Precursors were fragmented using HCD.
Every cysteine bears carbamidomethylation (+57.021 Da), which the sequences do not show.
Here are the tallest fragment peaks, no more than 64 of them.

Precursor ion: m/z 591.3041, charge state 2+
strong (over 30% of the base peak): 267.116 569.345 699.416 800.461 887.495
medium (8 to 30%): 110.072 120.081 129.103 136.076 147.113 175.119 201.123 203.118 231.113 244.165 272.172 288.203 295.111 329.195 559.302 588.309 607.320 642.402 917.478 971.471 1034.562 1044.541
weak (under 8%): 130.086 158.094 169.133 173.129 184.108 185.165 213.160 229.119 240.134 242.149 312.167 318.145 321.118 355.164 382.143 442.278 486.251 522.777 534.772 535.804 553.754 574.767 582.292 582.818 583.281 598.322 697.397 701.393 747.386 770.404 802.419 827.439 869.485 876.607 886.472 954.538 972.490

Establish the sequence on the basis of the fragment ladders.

For the precursor at m/z 591.3041 in charge state 2+, the neutral mass is 1180.594 Da.

y series, C-terminal end first, starting from the mass of water plus a proton (19.018):
y1 175.119: +156.101 = R
y2 272.172: +97.053 = P
y3 329.195: +57.023 = G
y4 442.278: +113.083 = L/I
y ion 699.416: +257.138 = perhaps E + K, or R + T (order unknown)
y ion 800.461: +101.045 = T
y ion 887.495: +87.034 = S
y ion 1034.562: +147.067 = F
Between the last y ion and the whole peptide (MH+): 147.04 = M(+15.99)

From a start of one proton (1.007), the b ions read from the N-terminal end:
b2 295.111: +294.104 = perhaps F + M(+15.99), or M + Y (order unknown)
b3 382.143: +87.032 = S

So far the sequence reads M[Oxidation]FST{257.138}LGPR, with masses in place of the unread parts. Mass does not tell L from I, so L stands for either.

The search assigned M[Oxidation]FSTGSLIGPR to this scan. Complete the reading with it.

257.138: GSL, 257.138 by calculation
Total: 1180.591 Da calculated, 1180.594 Da from the precursor.

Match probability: 99%
Fragment assignments: y(9) = 887.495 | a(2) = 267.116 | y(8) = 800.461 | y(7) = 699.416 | b(2) = 295.111 | y(3) = 329.195 | imm. F = 120.081 | y(1) = 175.119 | int(SL) = 201.123 | p-CH4SO²⁺ = 559.302 | y(10) = 1034.562 | y(2) = 272.172 | b(2)-CH4SO = 231.113 | y(4) = 442.278 | int(SL-CO) = 173.129 | y(3)-NH3 = 312.167 | b(3) = 382.143 | y(9)-H2O = 869.485 | b(3)-CH4SO = 318.145 | y(1)-NH3 = 158.094 | p-H2O²⁺ = 582.292